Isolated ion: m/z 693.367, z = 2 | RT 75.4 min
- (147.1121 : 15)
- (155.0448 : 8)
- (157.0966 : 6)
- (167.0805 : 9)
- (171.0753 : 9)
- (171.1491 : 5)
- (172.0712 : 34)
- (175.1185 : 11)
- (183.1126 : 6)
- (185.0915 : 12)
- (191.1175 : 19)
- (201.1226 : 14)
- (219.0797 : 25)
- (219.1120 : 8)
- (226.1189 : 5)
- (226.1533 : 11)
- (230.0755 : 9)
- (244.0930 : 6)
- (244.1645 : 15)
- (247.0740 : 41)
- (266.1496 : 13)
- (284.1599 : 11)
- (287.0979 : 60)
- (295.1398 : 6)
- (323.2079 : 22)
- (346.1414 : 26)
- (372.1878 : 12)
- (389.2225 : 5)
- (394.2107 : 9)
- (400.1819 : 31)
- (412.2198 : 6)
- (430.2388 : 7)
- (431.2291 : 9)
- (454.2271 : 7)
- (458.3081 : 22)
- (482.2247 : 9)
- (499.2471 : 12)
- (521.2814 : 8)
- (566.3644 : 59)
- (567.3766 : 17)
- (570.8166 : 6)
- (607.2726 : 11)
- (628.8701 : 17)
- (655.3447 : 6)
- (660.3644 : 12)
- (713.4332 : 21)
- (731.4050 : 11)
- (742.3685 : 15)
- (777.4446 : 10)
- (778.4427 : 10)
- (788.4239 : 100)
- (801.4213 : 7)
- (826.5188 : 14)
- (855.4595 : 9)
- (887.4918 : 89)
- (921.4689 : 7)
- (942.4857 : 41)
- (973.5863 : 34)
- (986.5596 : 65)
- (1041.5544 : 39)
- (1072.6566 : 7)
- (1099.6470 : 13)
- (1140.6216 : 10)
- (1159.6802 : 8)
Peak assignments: y(1) +R = 175.1185; y(4) +GII = 458.3081; y(6) +SD = 660.3644; y(7) +A = 731.4050; y(8) +G = 788.4239; y(9) +V = 887.4918; y(10) +V = 986.5596; y(11) +I = 1099.6470; b(2) +NG = 172.0712; b(3) +D = 287.0979; b(4) +I = 400.1819; b(5) +V = 499.2471; b(7) +VG = 655.3447; b(2)-NH3 = 155.0448; b(5)-NH3 = 482.2247; a(4) = 372.1878; internal VG = 157.0966
ID: NGDIVVGASDGIIR
Assignment confidence: almost certain
Molecular formula: C58H100N18O21
Monoisotopic mass: 1384.7310 Da
Cleavages seen: 9 of 13
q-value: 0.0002
From protein: Phospholipase A-2-activating protein (Plaa, G3HH63)
Protein positions: 282-295
Species: Cricetulus griseus
Cleavage: one end was not made by the enzyme
Order taken from the database: N1-G2, S9-D10, G11-I13

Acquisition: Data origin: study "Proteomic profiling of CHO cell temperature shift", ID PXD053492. The sample derives from Cricetulus griseus. The sample: strain: CHO-K1 (monoclonal antibody producing); material: cells; medium: SFM-II; treatment: 37 °C (no shift). The proteins underwent trypsin digestion. Spectra were recorded on Orbitrap Eclipse using HCD fragmentation.